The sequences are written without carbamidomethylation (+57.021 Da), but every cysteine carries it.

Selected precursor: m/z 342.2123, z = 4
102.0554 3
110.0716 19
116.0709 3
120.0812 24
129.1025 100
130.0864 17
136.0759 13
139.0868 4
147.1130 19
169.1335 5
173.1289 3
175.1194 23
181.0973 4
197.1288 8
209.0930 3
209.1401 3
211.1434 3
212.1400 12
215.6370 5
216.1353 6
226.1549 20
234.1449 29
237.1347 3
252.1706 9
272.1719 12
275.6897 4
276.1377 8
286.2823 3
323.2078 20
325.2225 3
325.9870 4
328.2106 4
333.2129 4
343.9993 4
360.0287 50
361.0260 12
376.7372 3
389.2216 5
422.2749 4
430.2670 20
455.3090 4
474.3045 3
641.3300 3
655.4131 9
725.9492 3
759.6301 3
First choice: M(ox)KLPKPPKPVSK, probability 0.99
Theoretical neutral mass: 1364.8214 Da | Mass error: -0.9 ppm | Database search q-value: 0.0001 | Organism: Homo sapiens | Residues whose order the peaks leave open: M1-K2, P4-K5, P7-K8
Labelled peaks: 129.10 y1-18 | 130.09 y1-17 | 147.11 y1 | 212.14 b2-64 | 215.64 y4(2+) | 216.14 y2-18 | 234.14 y2 | 276.14 b2 | 323.21 PKP internal | 325.22 b3-64 | 328.21 y6(2+) | 333.21 y3 | 376.74 y7(2+) | 389.22 b3 | 422.27 b4-64 | 430.27 y4 | 655.41 y6

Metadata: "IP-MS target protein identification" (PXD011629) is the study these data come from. Conditions of this sample: material: SDS-PAGE gel band of immunoprecipitate; treatment: immunoprecipitation with monoclonal antibody; extract: antibody pull-down, in-gel digest. The protease here was trypsin. Spectra were acquired by HCD fragmentation.